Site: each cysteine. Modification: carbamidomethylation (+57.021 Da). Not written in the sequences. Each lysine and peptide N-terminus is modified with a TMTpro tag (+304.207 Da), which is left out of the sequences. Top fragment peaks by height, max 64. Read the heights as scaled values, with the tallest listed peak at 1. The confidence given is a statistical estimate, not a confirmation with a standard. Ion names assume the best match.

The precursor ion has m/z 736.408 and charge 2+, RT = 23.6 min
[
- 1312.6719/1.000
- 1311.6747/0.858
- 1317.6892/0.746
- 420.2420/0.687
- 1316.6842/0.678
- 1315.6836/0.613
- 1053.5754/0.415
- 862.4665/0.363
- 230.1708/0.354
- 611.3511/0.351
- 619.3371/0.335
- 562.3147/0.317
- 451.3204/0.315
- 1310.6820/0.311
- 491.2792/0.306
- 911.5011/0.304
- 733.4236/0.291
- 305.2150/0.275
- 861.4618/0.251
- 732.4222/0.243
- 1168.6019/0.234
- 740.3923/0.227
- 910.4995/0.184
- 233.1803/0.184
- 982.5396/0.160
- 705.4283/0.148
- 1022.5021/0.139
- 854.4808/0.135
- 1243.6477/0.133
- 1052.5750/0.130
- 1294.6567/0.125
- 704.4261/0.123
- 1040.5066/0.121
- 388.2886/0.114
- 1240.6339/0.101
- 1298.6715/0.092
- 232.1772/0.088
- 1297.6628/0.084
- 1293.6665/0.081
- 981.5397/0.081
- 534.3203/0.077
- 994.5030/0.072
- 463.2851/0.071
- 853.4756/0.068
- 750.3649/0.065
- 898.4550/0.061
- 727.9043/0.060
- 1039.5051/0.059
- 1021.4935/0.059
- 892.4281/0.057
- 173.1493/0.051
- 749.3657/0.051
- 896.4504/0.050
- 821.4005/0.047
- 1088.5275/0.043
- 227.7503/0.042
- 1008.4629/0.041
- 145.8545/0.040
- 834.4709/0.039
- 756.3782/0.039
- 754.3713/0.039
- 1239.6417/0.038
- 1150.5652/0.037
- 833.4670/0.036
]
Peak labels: y1 at 451.3204 | y2 at 611.3511 | y3 at 740.3923 | y4 at 853.4756 | y5 at 910.4995 | y6 at 981.5397 | y7 at 1052.5750 | b1 at 420.2420 | b2 at 491.2792 | b3 at 562.3147 | b4 at 619.3371 | b5 at 732.4222 | b6 at 861.4618 | b7 at 1021.4935 | a2 at 463.2851 | a3 at 534.3203 | a5 at 704.4261 | a6 at 833.4670 | whole tag at 305.2150
Candidate: DAAGLECK
Confidence: very strong
Other contenders: none
Monoisotopic mass: 1470.7998 Da | Matched intensity: 32% | Source protein: Serrate RNA effector molecule homolog (SRRT, Q9BXP5) | Species: Homo sapiens | Neutral mass: 1470.801 Da | Order not fixed by the main ion series: none

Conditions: The biological material was derived from Homo sapiens. The proteins were cleaved with trypsin. Peptide fragmentation: HCD.